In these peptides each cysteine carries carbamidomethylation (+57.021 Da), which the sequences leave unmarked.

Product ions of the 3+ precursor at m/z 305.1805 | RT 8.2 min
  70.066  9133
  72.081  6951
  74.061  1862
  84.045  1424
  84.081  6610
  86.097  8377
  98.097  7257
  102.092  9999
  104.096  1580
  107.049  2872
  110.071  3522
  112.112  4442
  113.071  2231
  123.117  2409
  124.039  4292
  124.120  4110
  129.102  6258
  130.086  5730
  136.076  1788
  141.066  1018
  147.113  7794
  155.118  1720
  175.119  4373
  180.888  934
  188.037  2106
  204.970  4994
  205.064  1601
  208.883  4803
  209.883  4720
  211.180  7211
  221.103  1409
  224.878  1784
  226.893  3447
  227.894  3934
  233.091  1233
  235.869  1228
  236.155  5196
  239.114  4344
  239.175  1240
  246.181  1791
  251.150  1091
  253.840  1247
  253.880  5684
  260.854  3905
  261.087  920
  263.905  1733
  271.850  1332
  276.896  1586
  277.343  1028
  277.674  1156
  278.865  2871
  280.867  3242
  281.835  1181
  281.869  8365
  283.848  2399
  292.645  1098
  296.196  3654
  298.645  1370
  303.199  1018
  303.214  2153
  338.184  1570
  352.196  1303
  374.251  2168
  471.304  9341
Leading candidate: [+26.0157]-LVGM[+15.9949]PAKR (fairly confident)
Calculated mass: 912.5215 Da; Mass error: -2.0 ppm; Bonds covered: 6 of 7; From protein: Stress-70 protein, mitochondrial (Hspa9, P38647); Neutral mass: 912.520 Da; Stretches of unproven order: L1-V2
Ion assignments: 70.066 imm(P), 72.081 imm(V), 84.081 imm(K-NH3), 86.097 imm(L/I), 112.112 a(1), 175.119 y(1), 211.180 a(2), 236.155 y(4)++, 239.175 b(2), 283.848 p-CH4SO+++, 296.196 b(3), 303.214 y(2), 338.184 y(6)++, 374.251 y(3), 471.304 y(4)

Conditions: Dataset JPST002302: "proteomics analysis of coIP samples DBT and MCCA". Sample source (organism): Mus musculus. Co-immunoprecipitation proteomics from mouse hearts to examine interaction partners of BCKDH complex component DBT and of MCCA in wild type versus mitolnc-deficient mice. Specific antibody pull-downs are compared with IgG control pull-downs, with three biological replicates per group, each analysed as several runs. Recorded for this sample: treatment: IgG control pull-down. The proteins underwent trypsin digestion. The fragmentation method was HCD, and the measurements were made on Q Exactive.